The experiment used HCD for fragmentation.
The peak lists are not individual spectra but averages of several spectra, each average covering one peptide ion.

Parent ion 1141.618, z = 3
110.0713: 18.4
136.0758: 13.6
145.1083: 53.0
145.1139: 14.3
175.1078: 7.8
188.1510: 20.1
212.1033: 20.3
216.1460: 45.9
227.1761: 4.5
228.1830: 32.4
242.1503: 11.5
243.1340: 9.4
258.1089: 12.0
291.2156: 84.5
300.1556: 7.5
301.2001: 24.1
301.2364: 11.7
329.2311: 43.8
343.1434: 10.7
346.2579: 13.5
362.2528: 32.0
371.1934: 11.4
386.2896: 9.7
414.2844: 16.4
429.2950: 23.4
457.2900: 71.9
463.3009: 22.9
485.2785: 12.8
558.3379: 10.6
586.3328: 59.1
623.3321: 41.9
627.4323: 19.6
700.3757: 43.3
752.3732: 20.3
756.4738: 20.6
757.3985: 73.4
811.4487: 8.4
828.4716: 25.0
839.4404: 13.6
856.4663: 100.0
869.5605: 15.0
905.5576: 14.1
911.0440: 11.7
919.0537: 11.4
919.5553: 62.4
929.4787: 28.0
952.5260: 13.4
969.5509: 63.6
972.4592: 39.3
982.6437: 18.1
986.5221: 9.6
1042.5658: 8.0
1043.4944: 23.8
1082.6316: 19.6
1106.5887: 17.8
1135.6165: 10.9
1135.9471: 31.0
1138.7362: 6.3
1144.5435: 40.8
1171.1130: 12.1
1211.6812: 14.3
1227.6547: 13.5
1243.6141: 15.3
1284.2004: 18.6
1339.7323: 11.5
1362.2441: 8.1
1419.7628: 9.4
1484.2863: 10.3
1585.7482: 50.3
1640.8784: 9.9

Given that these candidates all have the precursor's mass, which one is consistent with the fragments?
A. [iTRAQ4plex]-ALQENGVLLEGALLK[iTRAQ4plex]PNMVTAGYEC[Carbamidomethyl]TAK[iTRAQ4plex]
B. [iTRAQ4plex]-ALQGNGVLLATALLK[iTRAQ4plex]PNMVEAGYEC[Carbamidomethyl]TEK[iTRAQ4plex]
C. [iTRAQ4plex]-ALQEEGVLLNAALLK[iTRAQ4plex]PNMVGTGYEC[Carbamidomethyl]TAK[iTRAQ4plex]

The peptide is [iTRAQ4plex]-ALQENGVLLEGALLK[iTRAQ4plex]PNMVTAGYEC[Carbamidomethyl]TAK[iTRAQ4plex] (A). Matched b and y fragment ions: 29 for A, 5 for B and 12 for C.

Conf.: 99%
Peak labels: 136.0758 = imm Y | 145.1083 = intact tag | 188.1510 = a1 | 212.1033 = int. PN | 216.1460 = b1 | 227.1761 = int. LL | 242.1503 = int. LQ | 243.1340 = int. LE | 258.1089 = int. QE | 291.2156 = y1 | 300.1556 = int. LEG | 301.2364 = a2 | 329.2311 = b2 | 343.1434 = int. PNM | 362.2528 = y2 | 371.1934 = int. LQE | 386.2896 = int. LK[iTRAQ4plex] | 429.2950 = a3 | 457.2900 = b3 | 463.3009 = y3 | 558.3379 = a4 | 586.3328 = b4 | 623.3321 = y4 | 700.3757 = b5 | 752.3732 = y5 | 757.3985 = b6 | 828.4716 = a7 | 839.4404 = b7-NH3 | 856.4663 = b7 | 911.0440 = b15-NH3^2 | 919.5553 = b15^2 | 929.4787 = y14^2 | 952.5260 = b8-NH3 | 969.5509 = b8 | 972.4592 = y7 | 1042.5658 = y16^2 | 1043.4944 = y8 | 1082.6316 = b9 | 1106.5887 = y18^2 | 1135.6165 = prec-H2O^3 | 1135.9471 = prec-NH3^3 | 1144.5435 = y9 | 1171.1130 = y19^2 | 1211.6812 = b10 | 1227.6547 = y20^2 | 1243.6141 = y10 | 1284.2004 = y21^2 | 1339.7323 = b12 | 1362.2441 = y23^2 | 1585.7482 = y13